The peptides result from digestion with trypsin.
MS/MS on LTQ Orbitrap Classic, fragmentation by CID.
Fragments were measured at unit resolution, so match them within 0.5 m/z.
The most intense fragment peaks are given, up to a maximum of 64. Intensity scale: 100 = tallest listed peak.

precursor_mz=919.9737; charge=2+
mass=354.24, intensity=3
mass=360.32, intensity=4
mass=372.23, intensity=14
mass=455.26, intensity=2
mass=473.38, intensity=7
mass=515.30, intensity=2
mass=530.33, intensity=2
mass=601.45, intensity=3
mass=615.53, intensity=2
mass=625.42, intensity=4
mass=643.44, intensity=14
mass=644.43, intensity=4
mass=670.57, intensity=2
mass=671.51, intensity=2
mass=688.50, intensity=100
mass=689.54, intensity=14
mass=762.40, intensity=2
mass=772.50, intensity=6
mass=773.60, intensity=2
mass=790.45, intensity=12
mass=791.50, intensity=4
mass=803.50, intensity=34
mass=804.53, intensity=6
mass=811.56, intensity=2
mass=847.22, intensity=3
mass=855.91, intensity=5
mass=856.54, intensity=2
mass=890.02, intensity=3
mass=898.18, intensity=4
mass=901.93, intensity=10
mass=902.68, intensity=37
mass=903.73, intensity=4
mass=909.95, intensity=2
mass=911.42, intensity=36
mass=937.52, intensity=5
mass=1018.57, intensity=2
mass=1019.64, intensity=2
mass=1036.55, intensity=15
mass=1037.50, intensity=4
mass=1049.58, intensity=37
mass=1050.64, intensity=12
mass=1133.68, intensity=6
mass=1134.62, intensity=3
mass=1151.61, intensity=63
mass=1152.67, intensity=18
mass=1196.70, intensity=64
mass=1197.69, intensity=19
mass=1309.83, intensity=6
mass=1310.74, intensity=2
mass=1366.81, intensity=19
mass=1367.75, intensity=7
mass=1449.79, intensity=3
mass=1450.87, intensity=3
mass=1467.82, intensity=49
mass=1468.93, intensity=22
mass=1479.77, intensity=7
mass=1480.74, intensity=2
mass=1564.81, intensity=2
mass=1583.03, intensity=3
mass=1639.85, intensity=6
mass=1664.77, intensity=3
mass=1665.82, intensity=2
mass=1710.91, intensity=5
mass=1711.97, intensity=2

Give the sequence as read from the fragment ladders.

Precursor: m/z 919.9737; charge: 2+; neutral mass: 1837.933 Da.

y series, C-terminal residue first, counted from water plus a proton (19.018):
y? 360.32: +341.30 = an open gap
y? 601.45: +241.13 = possibly K/Q + L/I (order not shown)
y? 688.50: +87.05 = S
y? 803.50: +115.00 = D
y? 902.68: +99.18 = V
y? 1049.58: +146.90 = F
y? 1196.70: +147.12 = F
y? 1309.83: +113.13 = L/I
y? 1366.81: +56.98 = G
y? 1467.82: +101.01 = T
y? 1639.85: +172.03 = possibly A + T, or D + G (order not shown)
y? 1710.91: +71.06 = A
The last y ion falls 128.03 short of MH+, which corresponds to K/Q

b ions read from the N-terminal end; the starting point is a proton (1.007):
b? 372.23: +371.22 = an open gap
b? 530.33: +158.10 = possibly A + S, or G + T (order not shown)
b? 643.44: +113.11 = L/I
b? 790.45: +147.01 = F
b? 937.52: +147.07 = F
b? 1036.55: +99.03 = V
b? 1151.61: +115.06 = D
b? 1479.77: +328.16 = an open gap
b? 1664.77: +185.00 = possibly A + N, or G + K/Q (order not shown)
The whole peptide (MH+ - H2O) lies 156.16 above the last b ion, matching R

Together the steps give (K/Q)A[172.03]TGLFFVDS[241.13][185.00]R, with each open stretch written as its mass. L stands for leucine or isoleucine, which have the same mass.

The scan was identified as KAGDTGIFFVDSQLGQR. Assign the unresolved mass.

- GD: calculated 172.048, observed 172.03
- QL: calculated 241.143, observed 241.13
- GQ: calculated 185.080, observed 185.00
Calculated mass 1837.932 Da; observed 1837.933 Da.

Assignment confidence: almost certain, 99%
Peak labels: {"360.32": "y3", "601.45": "y5", "688.50": "y6", "803.50": "y7", "902.68": "y8", "1049.58": "y9", "1196.70": "y10", "1309.83": "y11", "1366.81": "y12", "1467.82": "y13", "1639.85": "y15", "1710.91": "y16", "372.23": "b4", "530.33": "b6", "643.44": "b7", "790.45": "b8", "937.52": "b9", "1036.55": "b10", "1151.61": "b11", "1479.77": "b14", "1664.77": "b16", "670.57": "y6-18", "1449.79": "y13-18", "1564.81": "y14-18", "354.24": "b4-18", "625.42": "b7-18", "772.50": "b8-18", "1018.57": "b10-18", "1133.68": "b11-18", "615.53": "a7", "911.42": "parent-18^2", "644.43": "b7 13C", "689.54": "y6 13C", "791.50": "b8 13C", "804.53": "y7 13C", "903.73": "y8 13C", "1037.50": "b10 13C", "1050.64": "y9 13C", "1152.67": "b11 13C", "1197.69": "y10 13C", "1310.74": "y11 13C", "1367.75": "y12 13C", "1468.93": "y13 13C", "1480.74": "b14 13C", "1665.82": "b16 13C", "1711.97": "y16 13C"}